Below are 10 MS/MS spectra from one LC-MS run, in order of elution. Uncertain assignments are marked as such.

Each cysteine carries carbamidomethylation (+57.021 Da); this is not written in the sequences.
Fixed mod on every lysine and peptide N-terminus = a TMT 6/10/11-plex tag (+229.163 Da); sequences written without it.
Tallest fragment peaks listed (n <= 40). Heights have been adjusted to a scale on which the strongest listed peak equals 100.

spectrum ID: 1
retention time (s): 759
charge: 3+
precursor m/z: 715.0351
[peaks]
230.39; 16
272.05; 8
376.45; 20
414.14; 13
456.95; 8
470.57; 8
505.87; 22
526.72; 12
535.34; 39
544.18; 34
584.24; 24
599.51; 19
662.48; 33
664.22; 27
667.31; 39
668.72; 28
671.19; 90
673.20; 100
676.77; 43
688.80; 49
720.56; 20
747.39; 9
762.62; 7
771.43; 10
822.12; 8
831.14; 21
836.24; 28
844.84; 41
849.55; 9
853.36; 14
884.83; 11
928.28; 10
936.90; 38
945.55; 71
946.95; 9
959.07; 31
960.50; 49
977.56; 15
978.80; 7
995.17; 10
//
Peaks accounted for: 720.56 y4, 376.45 y1, 977.56 y6, 414.14 b5-H3PO4(2+), 884.83 b12(2+), 849.55 y5, 470.57 b6-H3PO4(2+), 272.05 b2(2+)
Top hit: RRSQS[Phospho]IEQESQEK, 0.75; RRS[Phospho]QSIEQESQEK, 0.20
The doubt is over which residue is modified.
Protein: Pre-mRNA-splicing factor 38B (PRPF38B, Q5VTL8)
Residues: 525-537
Precursor neutral mass: 2142.083 Da

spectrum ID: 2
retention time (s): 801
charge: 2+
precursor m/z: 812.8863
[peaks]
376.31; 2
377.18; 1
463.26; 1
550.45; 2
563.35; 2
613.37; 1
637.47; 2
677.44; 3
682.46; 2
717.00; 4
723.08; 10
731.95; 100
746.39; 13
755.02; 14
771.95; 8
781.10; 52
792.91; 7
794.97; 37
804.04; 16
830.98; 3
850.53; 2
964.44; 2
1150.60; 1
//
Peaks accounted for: 781.10 y6, 804.04 precursor-H2O(2+), 746.39 b5-H3PO4, 677.44 b4, 964.44 y8-H3PO4, 850.53 y7-H3PO4, 637.47 y4, 376.31 y1, 563.35 b3, 550.45 y3, 1150.60 y10-H3PO4, 463.26 y2
Top hit: M[Oxidation]SVNS[Phospho]GSSSSK, 0.75; M[Oxidation]SVNSGS[Phospho]SSSK, 0.20
The doubt is over which residue is modified.
Protein: Cohesin subunit SA-1 (STAG1, Q8WVM7)
Residues: 1061-1071
Precursor neutral mass: 1623.758 Da

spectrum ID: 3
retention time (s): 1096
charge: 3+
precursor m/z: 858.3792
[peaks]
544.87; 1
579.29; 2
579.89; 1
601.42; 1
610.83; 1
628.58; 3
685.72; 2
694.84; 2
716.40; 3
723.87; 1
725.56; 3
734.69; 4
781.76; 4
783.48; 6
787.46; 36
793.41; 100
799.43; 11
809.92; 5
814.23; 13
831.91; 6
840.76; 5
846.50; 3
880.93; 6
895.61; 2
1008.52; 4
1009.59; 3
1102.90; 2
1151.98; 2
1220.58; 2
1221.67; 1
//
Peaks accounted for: 814.23 b5, 783.48 b11(2+), 1008.52 y9, 716.40 b5-H3PO4, 1009.59 y9+i, 1220.58 y11, 1102.90 b18-H3PO4(2+), 895.61 y8, 1221.67 y11+i, 601.42 b4-H3PO4
Top hit: TNS[Phospho]SDSERS[Phospho]PDLGHSTQIPR, 0.40; TNSS[Phospho]DSERS[Phospho]PDLGHSTQIPR, 0.25; T[Phospho]NSSDSERS[Phospho]PDLGHSTQIPR, 0.20
The doubt is over which residue is modified.
Protein: Phosphofurin acidic cluster sorting protein 1 (PACS1, Q6VY07)
Residues: 526-545
Precursor neutral mass: 2572.116 Da

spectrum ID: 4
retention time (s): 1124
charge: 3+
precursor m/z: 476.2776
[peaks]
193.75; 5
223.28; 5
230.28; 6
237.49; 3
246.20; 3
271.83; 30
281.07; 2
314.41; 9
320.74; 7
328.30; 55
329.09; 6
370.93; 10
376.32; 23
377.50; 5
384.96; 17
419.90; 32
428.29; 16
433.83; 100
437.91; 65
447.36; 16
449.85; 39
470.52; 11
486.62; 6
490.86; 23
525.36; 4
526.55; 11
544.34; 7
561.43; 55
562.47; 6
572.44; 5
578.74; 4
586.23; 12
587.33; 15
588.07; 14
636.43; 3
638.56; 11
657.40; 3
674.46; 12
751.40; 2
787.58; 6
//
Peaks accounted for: 433.83 b5(2+), 328.30 b4-H3PO4(2+), 561.43 y3, 271.83 b3-H3PO4(2+), 490.86 b6(2+), 376.32 y1, 384.96 b5-H3PO4(2+), 447.36 y2, 674.46 y4, 526.55 b7(2+), 470.52 precursor-H2O(3+), 320.74 b3(2+), 544.34 y3-NH3, 562.47 y3+i, 787.58 y5, 193.75 b1(2+)
Top hit: RSS[Phospho]LLNAK, 0.65; RS[Phospho]SLLNAK, 0.30
The doubt is over which residue is modified.
Precursor neutral mass: 1425.811 Da

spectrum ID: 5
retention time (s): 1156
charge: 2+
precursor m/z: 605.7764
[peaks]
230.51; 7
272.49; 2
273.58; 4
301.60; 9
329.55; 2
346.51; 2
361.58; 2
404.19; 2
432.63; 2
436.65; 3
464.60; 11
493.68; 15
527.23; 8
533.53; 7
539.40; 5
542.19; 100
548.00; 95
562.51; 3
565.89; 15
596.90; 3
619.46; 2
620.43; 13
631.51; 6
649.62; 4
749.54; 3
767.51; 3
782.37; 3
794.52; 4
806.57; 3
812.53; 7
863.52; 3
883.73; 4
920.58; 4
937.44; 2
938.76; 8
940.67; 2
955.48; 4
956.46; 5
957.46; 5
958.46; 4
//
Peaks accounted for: 493.68 y5, 620.43 b4-H3PO4, 464.60 b2, 301.60 b1, 938.76 b8-H3PO4, 533.53 b3-H3PO4, 812.53 y8-H3PO4, 631.51 b3, 273.58 a1, 649.62 y7-H3PO4, 767.51 b5-H3PO4, 436.65 a2, 562.51 y6-H2O, 346.51 y4, 272.49 y3-NH3
Top hit: AYS[Phospho]SFGGGR, 0.65; AYSS[Phospho]FGGGR, 0.30
The doubt is over which residue is modified.
Protein: Eukaryotic translation initiation factor 4H (EIF4H, Q15056)
Residues: 11-19
Precursor neutral mass: 1209.538 Da

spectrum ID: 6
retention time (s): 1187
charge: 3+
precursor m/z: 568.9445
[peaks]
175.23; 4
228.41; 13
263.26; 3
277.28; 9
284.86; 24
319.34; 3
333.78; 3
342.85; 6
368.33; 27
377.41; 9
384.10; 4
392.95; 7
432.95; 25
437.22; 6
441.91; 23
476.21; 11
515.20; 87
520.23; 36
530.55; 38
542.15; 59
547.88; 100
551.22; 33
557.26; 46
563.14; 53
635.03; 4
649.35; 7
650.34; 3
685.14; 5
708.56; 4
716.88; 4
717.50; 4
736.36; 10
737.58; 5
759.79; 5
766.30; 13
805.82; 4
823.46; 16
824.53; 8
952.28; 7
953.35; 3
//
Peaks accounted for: 563.14 precursor-H2O(3+), 520.23 y9(2+), 368.33 b4-H2O(2+) or y6(2+), 432.95 b5-H2O(2+), 284.86 b3-H3PO4(2+), 441.91 b5(2+), 823.46 y7, 766.30 b11(2+), 228.41 b2-H3PO4(2+), 476.21 b6-H2O(2+), 736.36 y6, 377.41 b4(2+), 277.28 b2(2+), 824.53 y7+i, 392.95 b5-H3PO4(2+), 437.22 y3, 635.03 b9(2+), 716.88 b11-H3PO4(2+), 175.23 y1, 708.56 b10(2+), 333.78 b3(2+)
Top hit: RS[Phospho]LSESSVIM[Oxidation]DR, 0.98
Theoretical neutral mass: 1703.8116 Da
Protein: Zinc finger protein 106 (ZNF106, Q9H2Y7)
Residues: 858-869
Precursor neutral mass: 1703.812 Da
Stretches of unproven order: R1-S2, S7-I9

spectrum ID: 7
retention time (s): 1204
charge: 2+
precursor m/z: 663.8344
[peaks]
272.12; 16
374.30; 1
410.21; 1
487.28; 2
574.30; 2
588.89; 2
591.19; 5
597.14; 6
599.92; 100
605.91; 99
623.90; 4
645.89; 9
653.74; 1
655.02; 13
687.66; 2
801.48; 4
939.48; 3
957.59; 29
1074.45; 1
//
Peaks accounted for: 957.59 b8-H3PO4, 272.12 y2, 655.02 precursor-H2O(2+), 801.48 b6, 487.28 b3, 574.30 b4, 374.30 b2
Top hit: GSISLNSS[Phospho]PR, 0.90; GSISLNS[Phospho]SPR, 0.05
The doubt is over which residue is modified.
Theoretical neutral mass: 1325.6543 Da
Protein: Mitogen-activated protein kinase kinase kinase 20 (MAP3K20, Q9NYL2)
Residues: 684-693
Precursor neutral mass: 1325.654 Da
Stretches of unproven order: G1-S2, L5-N6, S7-S8, P9-R10

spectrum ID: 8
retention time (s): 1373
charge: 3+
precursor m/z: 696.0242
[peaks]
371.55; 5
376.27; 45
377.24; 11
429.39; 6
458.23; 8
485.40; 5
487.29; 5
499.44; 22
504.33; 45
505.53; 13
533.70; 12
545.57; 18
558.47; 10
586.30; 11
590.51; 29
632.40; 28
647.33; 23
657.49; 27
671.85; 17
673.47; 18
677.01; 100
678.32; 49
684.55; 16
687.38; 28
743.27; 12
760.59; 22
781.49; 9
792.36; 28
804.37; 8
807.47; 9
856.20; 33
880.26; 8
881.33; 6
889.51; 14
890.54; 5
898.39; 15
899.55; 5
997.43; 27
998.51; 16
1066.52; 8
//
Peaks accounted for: 504.33 y2, 376.27 y1, 856.20 b14(2+), 590.51 b10-H2O(2+), 792.36 b13(2+), 632.40 y3, 997.43 b8, 499.44 b8(2+), 760.59 y4, 545.57 y7(2+), 998.51 b8+i, 898.39 b7, 889.51 y5, 533.70 b9-H2O(2+), 377.24 y1+i, 1066.52 b9-H2O, 487.29 y2-NH3, 890.54 y5+i
Top hit: SGS[Phospho]NGSVVSLEQQQK, 0.60; SGSNGS[Phospho]VVSLEQQQK, 0.20; S[Phospho]GSNGSVVSLEQQQK, 0.15
The doubt is over which residue is modified.
Protein: Kinesin-like protein KIF7 (KIF7, Q2M1P5)
Residues: 893-907
Precursor neutral mass: 2085.051 Da

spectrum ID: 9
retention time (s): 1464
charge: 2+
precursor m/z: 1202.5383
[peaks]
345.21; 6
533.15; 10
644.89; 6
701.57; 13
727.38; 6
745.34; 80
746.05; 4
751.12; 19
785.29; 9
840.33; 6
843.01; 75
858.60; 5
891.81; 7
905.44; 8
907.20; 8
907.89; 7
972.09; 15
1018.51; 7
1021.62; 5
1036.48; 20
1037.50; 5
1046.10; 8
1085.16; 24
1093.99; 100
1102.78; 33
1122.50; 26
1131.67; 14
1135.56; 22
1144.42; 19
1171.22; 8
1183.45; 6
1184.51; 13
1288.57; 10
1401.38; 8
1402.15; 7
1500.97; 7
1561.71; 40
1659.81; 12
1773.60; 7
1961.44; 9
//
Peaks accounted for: 1093.99 b16-H3PO4(2+), 745.34 b5, 843.01 b12-H3PO4(2+), 1561.71 y12-H3PO4, 1102.78 b6, 1036.48 b15-H3PO4(2+), 751.12 b10(2+), 972.09 b14-H3PO4(2+), 1131.67 a7, 701.57 b9(2+), 1659.81 y12, 533.15 b3, 1288.57 b8, 785.29 b11-H3PO4(2+), 905.44 y8-H3PO4, 1773.60 y14-H3PO4, 891.81 b12(2+), 1500.97 b10, 1018.51 y9-H3PO4, 907.89 b13-H3PO4(2+), 727.38 b5-H2O, 345.21 b1, 644.89 b8(2+)
Top hit: DTSPDKGELVS[Phospho]DEEEDT, 0.99
Theoretical neutral mass: 2403.0620 Da
Protein: TBC1 domain family member 2B (TBC1D2B, Q9UPU7)
Residues: 947-963
Precursor neutral mass: 2403.062 Da
Stretches of unproven order: T2-S3, P4-D5, G7-E8, S11-D12, E13-T17

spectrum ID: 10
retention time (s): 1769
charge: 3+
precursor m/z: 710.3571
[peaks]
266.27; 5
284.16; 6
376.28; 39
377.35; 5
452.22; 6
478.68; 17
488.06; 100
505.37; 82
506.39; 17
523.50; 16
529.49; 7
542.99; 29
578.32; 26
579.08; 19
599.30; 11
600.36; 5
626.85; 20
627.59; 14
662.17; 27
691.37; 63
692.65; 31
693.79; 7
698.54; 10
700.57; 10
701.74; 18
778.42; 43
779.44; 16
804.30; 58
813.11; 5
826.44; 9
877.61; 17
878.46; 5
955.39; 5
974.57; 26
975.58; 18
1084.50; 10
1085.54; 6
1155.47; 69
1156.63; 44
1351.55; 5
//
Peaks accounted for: 488.06 y6(2+), 505.37 y2, 1155.47 b8, 691.37 y3, 1156.63 b8+i, 778.42 y4, 376.28 y1, 542.99 b7(2+), 974.57 y6, 626.85 b9(2+), 975.58 y6+i, 877.61 y5 or b13(2+), 506.39 y2+i, 779.44 y4+i, 523.50 y7(2+), 627.59 b10-H3PO4(2+), 1084.50 b7, 698.54 b4, 826.44 b5, 529.49 b8-H3PO4(2+), 1085.54 b7+i, 1351.55 b10, 813.11 b12(2+), 955.39 b6, 377.35 y1+i
Top hit: SS[Phospho]LTQEEAPVSWEK, 0.55; S[Phospho]SLTQEEAPVSWEK, 0.35; SSLT[Phospho]QEEAPVSWEK, 0.10
The doubt is over which residue is modified.
Protein: Putative Polycomb group protein ASXL2 (ASXL2, Q76L83)
Residues: 570-583
Precursor neutral mass: 2128.049 Da

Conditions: Sampled organism(s): Homo sapiens. enzyme=trypsin. Tandem mass spectra were obtained on Orbitrap Fusion Lumos. Fragments were measured at unit resolution, so match them within 0.5 m/z.